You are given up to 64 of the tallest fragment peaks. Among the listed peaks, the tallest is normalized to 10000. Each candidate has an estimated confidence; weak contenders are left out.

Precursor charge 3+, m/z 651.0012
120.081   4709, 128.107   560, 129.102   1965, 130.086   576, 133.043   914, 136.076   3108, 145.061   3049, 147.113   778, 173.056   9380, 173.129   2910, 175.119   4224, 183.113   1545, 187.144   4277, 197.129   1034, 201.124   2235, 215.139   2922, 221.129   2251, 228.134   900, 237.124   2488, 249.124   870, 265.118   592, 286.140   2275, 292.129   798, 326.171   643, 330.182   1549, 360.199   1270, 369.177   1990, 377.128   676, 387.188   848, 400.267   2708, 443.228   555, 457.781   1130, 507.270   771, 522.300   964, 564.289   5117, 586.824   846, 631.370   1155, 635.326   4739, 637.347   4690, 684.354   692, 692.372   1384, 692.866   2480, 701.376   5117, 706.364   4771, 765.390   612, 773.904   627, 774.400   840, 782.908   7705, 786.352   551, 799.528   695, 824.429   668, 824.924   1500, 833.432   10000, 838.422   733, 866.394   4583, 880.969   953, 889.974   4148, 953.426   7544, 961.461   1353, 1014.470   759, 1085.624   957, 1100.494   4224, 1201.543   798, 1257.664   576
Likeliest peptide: (+43.01)-ELTYQTEEDRKNLLR
Assignment confidence: 50%
Runners-up: (+43.01)-ELTYQTEEDRKNILR (prob. 50%)
Peak labels (first sequence):
Imm-Y	136.08
a1	145.06
b1	173.06
y1	175.12
internal LT-CO	187.14
internal LT-H2O	197.13
internal LT	215.14
internal NL	228.13
internal TY-CO	237.12
internal TY	265.12
b2	286.14
internal YQ	292.13
b3-H2O	369.18
b3	387.19
y6++	400.27
y7++	457.78
y8++	522.30
y9++	586.82
y10++	637.35
y11-H2O++	692.37
y11-NH3++	692.87
y11++	701.38
y12-H2O++	773.90
y12-NH3++	774.40
y12++	782.91
y6	799.53
y13-H2O++	824.43
y13-NH3++	824.92
y13++	833.43
y14-H2O++	880.97
y14++	889.97

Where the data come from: Sample from Homo sapiens. Experimental condition: clinical group: histologically normal; time: fetal; material: heart; extract: basic reversed-phase peptide fractionation; method: basic reversed-phase fractionation, LTQ Orbitrap Elite; fraction: 11. Proteins were digested with trypsin. MS/MS fragmentation: HCD.